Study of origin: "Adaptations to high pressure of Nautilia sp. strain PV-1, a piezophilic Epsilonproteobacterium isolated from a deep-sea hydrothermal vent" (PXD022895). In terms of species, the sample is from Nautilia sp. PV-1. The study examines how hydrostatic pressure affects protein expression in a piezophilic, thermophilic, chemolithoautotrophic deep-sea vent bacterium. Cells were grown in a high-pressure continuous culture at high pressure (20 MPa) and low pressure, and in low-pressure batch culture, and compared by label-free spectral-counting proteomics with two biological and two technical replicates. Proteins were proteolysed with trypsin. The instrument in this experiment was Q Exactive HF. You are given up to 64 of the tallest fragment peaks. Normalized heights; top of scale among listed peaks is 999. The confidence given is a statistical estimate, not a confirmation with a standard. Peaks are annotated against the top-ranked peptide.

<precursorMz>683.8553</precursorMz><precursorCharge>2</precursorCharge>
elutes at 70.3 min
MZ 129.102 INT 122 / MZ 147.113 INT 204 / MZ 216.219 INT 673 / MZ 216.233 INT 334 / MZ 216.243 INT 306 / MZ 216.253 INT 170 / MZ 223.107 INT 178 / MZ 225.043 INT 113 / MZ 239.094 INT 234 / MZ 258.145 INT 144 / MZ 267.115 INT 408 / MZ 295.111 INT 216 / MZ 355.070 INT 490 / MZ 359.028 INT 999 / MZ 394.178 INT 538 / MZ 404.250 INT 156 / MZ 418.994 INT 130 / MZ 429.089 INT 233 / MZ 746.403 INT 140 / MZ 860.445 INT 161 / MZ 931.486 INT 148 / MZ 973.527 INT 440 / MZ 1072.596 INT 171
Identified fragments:
147.113  y1 +K
404.250  y3 +KE
746.403  y6 +NID
860.445  y7 +N
973.527  y8 +L
1072.596  y9 +V
295.111  b2 +M[Oxidation]F
394.178  b3 +V
129.102  y1-18
258.145  y2-18
267.115  a2
Match: M[Oxidation]FVLNNIDKEK, secure, 99%
Formula: C60H99N15O19S; Theoretical neutral mass: 1365.6962 Da; Mass error: -0.1 ppm; Cleavages seen: 6 of 10; From protein: Acid-resistance membrane protein (NAMH_0222, B9L7N9); Location: 1-11; Precursor neutral mass: 1365.696 Da; Order not fixed by the main ion series: M1-F2, N6-D8, K9-E10